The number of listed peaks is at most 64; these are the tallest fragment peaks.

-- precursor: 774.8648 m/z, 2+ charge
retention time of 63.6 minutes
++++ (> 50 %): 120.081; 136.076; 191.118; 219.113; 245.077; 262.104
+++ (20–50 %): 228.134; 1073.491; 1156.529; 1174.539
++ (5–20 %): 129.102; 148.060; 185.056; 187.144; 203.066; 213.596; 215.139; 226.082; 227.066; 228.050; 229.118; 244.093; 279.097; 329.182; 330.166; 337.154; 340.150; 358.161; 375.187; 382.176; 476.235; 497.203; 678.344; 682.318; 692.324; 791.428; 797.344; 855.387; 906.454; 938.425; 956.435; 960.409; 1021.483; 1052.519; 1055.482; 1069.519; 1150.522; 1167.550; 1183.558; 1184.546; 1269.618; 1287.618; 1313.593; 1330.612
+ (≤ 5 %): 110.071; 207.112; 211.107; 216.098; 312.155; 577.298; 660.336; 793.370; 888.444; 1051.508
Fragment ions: {"148.060": "y1", "262.104": "y2", "375.187": "y3", "476.235": "y4", "1052.519": "y9", "1167.550": "y10", "1330.612": "y11", "219.113": "b2", "382.176": "b3", "497.203": "b4", "682.318": "b6", "797.344": "b7", "960.409": "b8", "1073.491": "b9", "1174.539": "b10", "1287.618": "b11", "244.093": "y2-H2O", "245.077": "y2-NH3", "358.161": "y3-NH3", "1150.522": "y10-NH3", "1313.593": "y11-NH3", "1055.482": "b9-H2O", "1156.529": "b10-H2O", "1269.618": "b11-H2O", "191.118": "a2", "187.144": "int. LT-CO", "215.139": "int. LT", "228.134": "int. LN", "279.097": "int. YD", "329.182": "int. TLN", "120.081": "imm. F", "136.076": "imm. Y"}
Peptide candidates:
* FAYDGKDYLTLNE	0.99
Modified residues: none | Formula: C71H101N15O24 | Calculated monoisotopic mass: 1547.7144 Da | Precursor mass error: +0.4 ppm | Intensity explained: 75% | Cleavages seen: 10 of 12 | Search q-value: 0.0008 | Protein: HLA class I histocompatibility antigen, alpha chain E (HLA-E, P13747) | Position in protein: 137-149 | Measured neutral mass: 1547.715 Da | Stretches of unproven order: F1-A2, G5-K6

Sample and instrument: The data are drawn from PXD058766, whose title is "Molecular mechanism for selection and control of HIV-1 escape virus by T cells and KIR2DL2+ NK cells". Species in the dataset: Homo sapiens and Human immunodeficiency virus 1. Experimental condition: strain: CD4.221-C*12:02; material: B lymphoblastoid cells; treatment: HIV-1 NL4-3 PolV472A infection; genotype: virus Pol V472A mutant; time: 3 days post infection; extract: HLA class I peptides (W6/32 immunoprecipitation); fraction: odd fraction pool. Digestion enzyme: none used. The experiment used Q Exactive HF as its mass spectrometer.